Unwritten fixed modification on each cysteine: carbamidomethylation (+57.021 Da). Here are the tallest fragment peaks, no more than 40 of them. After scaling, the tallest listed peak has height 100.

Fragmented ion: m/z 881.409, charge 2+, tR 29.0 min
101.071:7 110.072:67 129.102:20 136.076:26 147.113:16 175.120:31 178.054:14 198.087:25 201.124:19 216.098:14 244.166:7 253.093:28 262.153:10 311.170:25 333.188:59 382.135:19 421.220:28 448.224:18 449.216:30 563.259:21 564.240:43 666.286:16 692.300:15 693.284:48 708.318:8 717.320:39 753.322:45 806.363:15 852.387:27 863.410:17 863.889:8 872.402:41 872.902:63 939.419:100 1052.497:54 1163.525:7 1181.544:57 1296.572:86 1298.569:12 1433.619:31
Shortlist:
- QSIHDEISVSSMDASR, near certain
Modifications: none
Formula: C70H116N22O29S
Theoretical neutral mass: 1760.7999 Da
Explained intensity: 86%
Backbone bonds with an ion: 12 of 15
Organism: Homo sapiens
Precursor neutral mass: 1760.803 Da
Peak annotations: y1 = 175.120, y2 = 262.153, y3 = 333.188, y6 = 666.286, y7 = 753.322, y8 = 852.387, y9 = 939.419, y10 = 1052.497, y11 = 1181.544, y12 = 1296.572, y13 = 1433.619, y13++ = 717.320, b2 = 216.098, y11-H2O = 1163.525, y13-H2O++ = 708.318, b2-H2O = 198.087, b3-H2O = 311.170, b4-NH3 = 449.216, b5-H2O = 563.259, b5-NH3 = 564.240, b6-H2O = 692.300, b6-NH3 = 693.284, b7-NH3 = 806.363, a1 = 101.071, precursor-H2O++ = 872.402, precursor-NH3++ = 872.902, int. SI = 201.124, int. HD = 253.093, int. HDE = 382.135, imm(H) = 110.072

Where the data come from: Material from Homo sapiens was analysed. Experimental condition: material: purified centrosomes; extract: centrosome fraction; method: nanoLC-MS/MS, Q Exactive. Cleavage enzyme: trypsin. The data were collected using HCD fragmentation.